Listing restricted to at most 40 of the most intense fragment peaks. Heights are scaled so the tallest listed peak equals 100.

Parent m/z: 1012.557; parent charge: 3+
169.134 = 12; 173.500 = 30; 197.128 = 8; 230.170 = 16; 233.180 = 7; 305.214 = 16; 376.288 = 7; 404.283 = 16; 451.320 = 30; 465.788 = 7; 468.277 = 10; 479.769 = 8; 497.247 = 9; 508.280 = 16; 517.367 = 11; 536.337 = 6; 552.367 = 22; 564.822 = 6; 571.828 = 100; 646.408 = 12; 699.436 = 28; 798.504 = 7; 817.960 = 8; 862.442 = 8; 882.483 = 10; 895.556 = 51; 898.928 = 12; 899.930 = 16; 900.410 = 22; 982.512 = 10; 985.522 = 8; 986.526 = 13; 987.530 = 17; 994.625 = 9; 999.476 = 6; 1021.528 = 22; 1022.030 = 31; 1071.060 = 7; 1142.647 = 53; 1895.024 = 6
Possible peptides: {"[TMTpro]-VIEQRPDPPVAQEYDVPVFTK[TMTpro]": "99%"}
Matched intensity: 69% | Species: Rattus norvegicus | Observed mass: 3034.649 Da | Order taken from the database: Q4-R5, P6-D7, P8-Q12, Y14-D15
Peak annotations: 451.320 is y1, 552.367 is y2, 699.436 is y3, 798.504 is y4, 895.556 is y5, 994.625 is y6, 404.283 is b1, 517.367 is b2, 646.408 is b3, 465.788 is b5++, 1142.647 is b7, 571.828 is b7++, 817.960 is b12++, 882.483 is b13++, 1021.528 is b15++, 1071.060 is b16++, 376.288 is a1, 169.134 is internal PV-CO, 197.128 is internal PV, 497.247 is internal QRPD, 305.214 is intact tag, 1022.030 is b15++ isotope

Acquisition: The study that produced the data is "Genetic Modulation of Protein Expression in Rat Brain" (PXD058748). Source organism: Rattus norvegicus. The protease used was trypsin. Instrument: Orbitrap Fusion (fragmentation by HCD).